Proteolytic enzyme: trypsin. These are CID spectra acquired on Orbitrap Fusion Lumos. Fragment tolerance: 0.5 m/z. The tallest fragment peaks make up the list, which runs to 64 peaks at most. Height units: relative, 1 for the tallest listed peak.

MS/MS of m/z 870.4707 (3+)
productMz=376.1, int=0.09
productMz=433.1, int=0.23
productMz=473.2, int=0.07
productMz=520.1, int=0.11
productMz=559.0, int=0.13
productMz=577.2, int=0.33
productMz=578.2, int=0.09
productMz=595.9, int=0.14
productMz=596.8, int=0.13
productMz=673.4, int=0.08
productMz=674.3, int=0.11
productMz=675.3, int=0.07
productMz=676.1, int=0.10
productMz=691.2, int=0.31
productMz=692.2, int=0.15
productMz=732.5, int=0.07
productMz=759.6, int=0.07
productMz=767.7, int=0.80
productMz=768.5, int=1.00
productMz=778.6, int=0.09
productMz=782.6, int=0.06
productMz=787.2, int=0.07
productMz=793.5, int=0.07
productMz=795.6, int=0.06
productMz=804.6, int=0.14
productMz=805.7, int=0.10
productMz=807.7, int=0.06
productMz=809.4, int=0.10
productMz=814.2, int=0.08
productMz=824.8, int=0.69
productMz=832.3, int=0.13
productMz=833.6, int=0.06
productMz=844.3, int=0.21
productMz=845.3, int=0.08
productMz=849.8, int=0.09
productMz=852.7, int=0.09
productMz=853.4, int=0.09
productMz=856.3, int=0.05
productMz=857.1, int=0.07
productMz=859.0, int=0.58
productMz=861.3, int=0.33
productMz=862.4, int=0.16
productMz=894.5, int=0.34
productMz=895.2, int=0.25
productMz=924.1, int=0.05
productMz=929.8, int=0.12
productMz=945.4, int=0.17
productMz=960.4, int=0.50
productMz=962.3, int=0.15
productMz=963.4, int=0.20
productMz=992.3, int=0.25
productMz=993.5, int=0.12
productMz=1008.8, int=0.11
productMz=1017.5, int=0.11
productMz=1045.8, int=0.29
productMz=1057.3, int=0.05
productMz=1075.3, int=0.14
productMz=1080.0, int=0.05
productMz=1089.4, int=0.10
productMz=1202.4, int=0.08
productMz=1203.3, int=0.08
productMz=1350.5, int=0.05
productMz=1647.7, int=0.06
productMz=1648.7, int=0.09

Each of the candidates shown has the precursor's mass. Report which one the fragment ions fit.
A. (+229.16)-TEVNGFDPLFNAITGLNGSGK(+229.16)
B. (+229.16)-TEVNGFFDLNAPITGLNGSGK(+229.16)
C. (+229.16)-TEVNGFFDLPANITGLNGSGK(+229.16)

It's A: (+229.16)-TEVNGFDPLFNAITGLNGSGK(+229.16).

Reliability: 99%
Assignments:
376.1  y1
433.1  y2
520.1  y3
559.0  b3
577.2  y4
578.2  y4 13C
674.3  y5-NH3
691.2  y5
692.2  y5 13C
732.5  b11++
767.7  b12++
787.2  y6-NH3
809.4  y14++
824.8  b13++
844.3  y7-NH3
845.3  y7-NH3 13C
861.3  y7
862.4  y7 13C
894.5  b15-H2O++
945.4  y8-NH3
960.4  b16++
962.3  y8
992.3  b7
993.5  b7 13C
1045.8  b18++
1075.3  y9 or y19++
1080.0  b19-H2O++
1089.4  b8
1202.4  b9
1647.7  b13